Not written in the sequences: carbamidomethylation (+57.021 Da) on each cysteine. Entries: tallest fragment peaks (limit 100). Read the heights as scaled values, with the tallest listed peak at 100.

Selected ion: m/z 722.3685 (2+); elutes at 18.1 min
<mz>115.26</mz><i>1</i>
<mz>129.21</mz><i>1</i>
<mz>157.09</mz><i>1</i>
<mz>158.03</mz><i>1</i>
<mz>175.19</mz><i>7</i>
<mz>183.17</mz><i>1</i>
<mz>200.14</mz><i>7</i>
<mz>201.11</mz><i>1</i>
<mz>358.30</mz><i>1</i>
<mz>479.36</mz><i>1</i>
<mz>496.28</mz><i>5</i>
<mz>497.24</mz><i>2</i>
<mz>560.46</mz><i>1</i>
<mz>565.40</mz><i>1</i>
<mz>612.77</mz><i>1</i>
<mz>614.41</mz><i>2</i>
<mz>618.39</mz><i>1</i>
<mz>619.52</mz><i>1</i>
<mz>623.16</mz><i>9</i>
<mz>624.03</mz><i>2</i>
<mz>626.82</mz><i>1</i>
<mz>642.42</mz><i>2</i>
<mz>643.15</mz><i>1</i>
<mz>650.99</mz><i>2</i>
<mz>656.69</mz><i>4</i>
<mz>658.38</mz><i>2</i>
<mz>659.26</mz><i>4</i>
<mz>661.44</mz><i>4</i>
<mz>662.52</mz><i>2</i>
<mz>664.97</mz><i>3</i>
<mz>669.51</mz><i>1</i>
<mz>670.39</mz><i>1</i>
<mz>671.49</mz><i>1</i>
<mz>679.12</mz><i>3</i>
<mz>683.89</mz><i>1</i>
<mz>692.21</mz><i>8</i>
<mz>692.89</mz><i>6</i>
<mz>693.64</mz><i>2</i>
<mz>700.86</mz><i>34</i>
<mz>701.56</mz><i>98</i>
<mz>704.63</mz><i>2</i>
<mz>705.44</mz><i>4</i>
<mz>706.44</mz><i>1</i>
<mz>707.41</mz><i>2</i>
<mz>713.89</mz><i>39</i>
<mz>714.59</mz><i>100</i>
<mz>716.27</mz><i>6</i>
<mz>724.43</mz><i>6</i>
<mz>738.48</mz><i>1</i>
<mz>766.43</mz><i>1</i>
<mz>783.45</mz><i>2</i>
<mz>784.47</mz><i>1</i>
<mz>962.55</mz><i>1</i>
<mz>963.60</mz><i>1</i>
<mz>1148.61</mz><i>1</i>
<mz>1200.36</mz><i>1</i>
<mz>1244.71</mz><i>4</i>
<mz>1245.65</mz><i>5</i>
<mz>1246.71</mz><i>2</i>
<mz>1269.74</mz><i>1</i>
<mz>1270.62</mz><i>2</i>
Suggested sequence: [+43.0058]-RPGQTAETGQTVR
Probability correct: 35%
Fragment assignments: y1 175.19 | b1 200.14 | y12(2+) 623.16 | y6 661.44 | y12 1244.71

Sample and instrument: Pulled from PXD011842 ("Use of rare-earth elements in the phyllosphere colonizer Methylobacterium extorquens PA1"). In terms of species, the sample is from Methylorubrum extorquens PA1. The study examines how rare-earth elements such as La3+ regulate methanol dehydrogenases and other proteins in the phyllosphere bacterium Methylobacterium extorquens PA1. Proteomes of bacteria recovered from Arabidopsis thaliana leaves (in planta) were compared with those of bacteria grown on plates, and La3+-regulated proteins were identified in defined media. Sample details: strain: PA1; material: bacterial cells. Protein cleavage by trypsin. The spectra come from Orbitrap Fusion, and fragmentation was by HCD. MS2 resolution: low (0.5 m/z tolerance).